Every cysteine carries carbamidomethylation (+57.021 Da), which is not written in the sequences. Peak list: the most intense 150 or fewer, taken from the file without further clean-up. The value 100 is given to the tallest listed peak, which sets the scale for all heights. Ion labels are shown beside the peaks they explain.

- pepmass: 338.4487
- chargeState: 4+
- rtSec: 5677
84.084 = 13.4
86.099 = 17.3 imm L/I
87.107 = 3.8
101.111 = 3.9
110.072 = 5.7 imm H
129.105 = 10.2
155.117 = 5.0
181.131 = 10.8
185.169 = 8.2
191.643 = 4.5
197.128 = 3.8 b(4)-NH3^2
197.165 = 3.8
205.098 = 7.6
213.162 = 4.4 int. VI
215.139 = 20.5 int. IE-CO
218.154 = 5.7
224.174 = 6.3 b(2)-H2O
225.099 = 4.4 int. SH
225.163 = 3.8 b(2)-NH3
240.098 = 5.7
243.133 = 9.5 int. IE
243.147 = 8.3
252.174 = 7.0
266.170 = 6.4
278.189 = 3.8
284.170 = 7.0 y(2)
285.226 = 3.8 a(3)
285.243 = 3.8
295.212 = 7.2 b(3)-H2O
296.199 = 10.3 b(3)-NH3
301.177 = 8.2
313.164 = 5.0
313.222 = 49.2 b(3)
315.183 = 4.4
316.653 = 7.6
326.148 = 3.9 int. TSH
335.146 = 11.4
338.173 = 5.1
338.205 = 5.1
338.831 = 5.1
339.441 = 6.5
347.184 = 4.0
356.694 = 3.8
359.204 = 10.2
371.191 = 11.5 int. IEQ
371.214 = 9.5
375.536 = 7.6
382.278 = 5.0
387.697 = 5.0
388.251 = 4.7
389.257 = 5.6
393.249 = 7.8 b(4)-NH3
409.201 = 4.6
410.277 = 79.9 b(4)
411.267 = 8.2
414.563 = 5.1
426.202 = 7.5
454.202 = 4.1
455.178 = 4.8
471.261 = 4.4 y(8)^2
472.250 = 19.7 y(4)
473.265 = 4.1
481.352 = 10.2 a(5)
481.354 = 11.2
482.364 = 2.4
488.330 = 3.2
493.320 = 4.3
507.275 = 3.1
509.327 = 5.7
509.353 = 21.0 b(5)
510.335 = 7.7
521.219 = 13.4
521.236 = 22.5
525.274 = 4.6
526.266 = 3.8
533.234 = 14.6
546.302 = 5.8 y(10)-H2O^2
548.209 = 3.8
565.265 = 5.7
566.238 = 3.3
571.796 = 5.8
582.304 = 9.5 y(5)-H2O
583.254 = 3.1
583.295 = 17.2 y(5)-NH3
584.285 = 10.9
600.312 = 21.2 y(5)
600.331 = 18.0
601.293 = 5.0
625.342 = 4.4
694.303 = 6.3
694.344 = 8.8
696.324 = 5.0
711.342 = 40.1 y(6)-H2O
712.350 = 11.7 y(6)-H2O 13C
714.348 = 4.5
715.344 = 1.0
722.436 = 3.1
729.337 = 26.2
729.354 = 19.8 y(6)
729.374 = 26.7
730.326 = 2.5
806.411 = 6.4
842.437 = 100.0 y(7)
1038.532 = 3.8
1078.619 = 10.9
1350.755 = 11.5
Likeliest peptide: KIAPVIEQTSHK, probability 0.99
Mods: none | Formula: C60H103N17O18 | Monoisotopic mass: 1349.7667 Da | Backbone bonds with an ion: 7 of 11 | From protein: Beta sliding clamp (dnaN, O25242) | Position in protein: 140-151 | Observed mass: 1349.766 Da

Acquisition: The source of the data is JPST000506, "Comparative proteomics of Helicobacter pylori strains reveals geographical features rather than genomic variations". Sample details: organism: Helicobacter pylori. The proteins were cleaved with trypsin.